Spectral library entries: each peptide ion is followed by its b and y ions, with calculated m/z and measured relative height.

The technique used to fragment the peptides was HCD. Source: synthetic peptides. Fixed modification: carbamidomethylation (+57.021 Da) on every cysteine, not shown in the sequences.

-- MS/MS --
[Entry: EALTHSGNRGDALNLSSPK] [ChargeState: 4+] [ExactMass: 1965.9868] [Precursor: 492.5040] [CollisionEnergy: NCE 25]
m/e, Relative intensity, annotation
718.847, 13, b14^2
708.365, 13, y14^2
661.826, 10, b13^2
645.357, 55, y6
613.322, 16, y18^3
605.284, 13, b12^2
589.643, 32, y17^3
569.765, 3, b11^2
552.278, 23, b5
551.948, 32, y16^3
546.273, 26, b16^3
531.314, 58, y5
518.266, 13, y15^3
512.252, 3, b10^2
483.741, 13, b9^2
418.230, 100, y4
331.198, 48, y3
323.182, 6, y6^2
266.160, 6, y5^2
244.166, 39, y2
147.113, 10, y1

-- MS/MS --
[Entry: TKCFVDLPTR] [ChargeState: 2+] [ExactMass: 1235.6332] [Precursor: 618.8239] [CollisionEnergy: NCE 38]
m/e, Relative intensity, annotation
1007.498, 81, y8
847.467, 38, y7
700.399, 23, y6
601.330, 23, y5
568.300, 3, y9^2
537.249, 1, b4
486.303, 100, y4
390.181, 16, b3
373.219, 23, y3
276.167, 2, y2
230.150, 25, b2
175.119, 21, y1

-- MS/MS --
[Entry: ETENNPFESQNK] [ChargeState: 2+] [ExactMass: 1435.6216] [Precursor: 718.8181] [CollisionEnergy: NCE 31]
m/e, Relative intensity, annotation
1206.539, 8, y10
1077.496, 13, y9
963.453, 16, y8
849.410, 100, y7
752.357, 11, y6
605.289, 17, y5
588.226, 4, b5
476.246, 35, y4
474.183, 1, b4
425.209, 7, y7^2
389.214, 5, y3
360.140, 2, b3
261.156, 12, y2
231.098, 6, b2
147.113, 3, y1

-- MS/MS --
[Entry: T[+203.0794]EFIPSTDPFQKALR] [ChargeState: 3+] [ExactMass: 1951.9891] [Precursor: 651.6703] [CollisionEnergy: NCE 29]
m/e, Relative intensity, annotation
1372.758, 2, y12
1259.674, 74, y11
1162.621, 4, y10
1075.589, 3, y9
974.542, 3, y8
859.515, 23, y7
824.938, 1, y14^2
760.417, 11, y13^2
686.883, 12, y12^2
630.341, 100, y11^2
615.394, 1, y5
581.814, 2, y10^2
538.298, 2, y9^2
487.335, 2, y4
430.261, 4, y7^2
359.240, 2, y3
175.119, 2, y1